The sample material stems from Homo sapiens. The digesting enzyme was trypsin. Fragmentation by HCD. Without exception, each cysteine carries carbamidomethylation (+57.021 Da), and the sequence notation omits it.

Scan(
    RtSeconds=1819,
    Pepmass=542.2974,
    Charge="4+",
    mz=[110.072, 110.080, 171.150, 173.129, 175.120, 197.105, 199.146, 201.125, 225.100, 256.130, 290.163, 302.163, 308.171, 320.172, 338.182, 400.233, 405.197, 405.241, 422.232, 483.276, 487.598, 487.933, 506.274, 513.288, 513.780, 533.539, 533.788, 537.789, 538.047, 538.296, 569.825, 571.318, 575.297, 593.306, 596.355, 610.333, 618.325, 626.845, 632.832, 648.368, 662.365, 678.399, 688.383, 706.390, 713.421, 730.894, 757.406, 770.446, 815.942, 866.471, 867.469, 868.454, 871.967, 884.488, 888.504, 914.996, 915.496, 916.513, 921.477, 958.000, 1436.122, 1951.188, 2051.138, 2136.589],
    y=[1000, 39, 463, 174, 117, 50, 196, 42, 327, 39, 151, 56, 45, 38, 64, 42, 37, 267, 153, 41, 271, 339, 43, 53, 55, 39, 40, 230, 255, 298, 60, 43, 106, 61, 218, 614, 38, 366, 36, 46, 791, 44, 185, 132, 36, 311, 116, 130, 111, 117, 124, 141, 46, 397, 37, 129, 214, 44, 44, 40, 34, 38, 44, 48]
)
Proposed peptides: {"HSIPTGLHANLSEGRPVGPAR": 0.99}
Elemental formula: C93H152N32O28 | Calculated monoisotopic mass: 2165.1454 Da | Matched intensity: 76% | Bond coverage: 14 of 20 | Protein match: Carbohydrate deacetylase (YDJC, A8MPS7) | Neutral mass: 2165.160 Da | Stretches of unproven order: H1-S2, S12-E13, G14-R15, P16-V17, G18-A20
Peak labels: 110.072: imm H, 173.129: internal SI-CO, 175.120: y1, 197.105: a2, 201.125: internal SI, 225.100: b2, 256.130: internal PTG, 290.163: y6-NH3^2, 308.171: internal GLH, 320.172: b3-H2O, 338.182: b3, 400.233: y4, 405.241: y8^2, 422.232: b8^2, 487.598: y14^3, 487.933: y14^3+i, 506.274: internal PTGLH, 537.789: precursor-H2O^4, 538.047: precursor-NH3^4, 538.296: precursor-NH3^4+i, 569.825: y11^2, 571.318: b11^2, 575.297: b6-H2O, 593.306: b6, 596.355: y6, 610.333: y18^3, 618.325: y12-NH3^2, 626.845: y12^2, 662.365: y13^2, 678.399: a7, 688.383: b7-H2O, 706.390: b7, 730.894: y14^2, 815.942: y16^2, 866.471: y17^2, 914.996: y18^2, 915.496: y18^2+i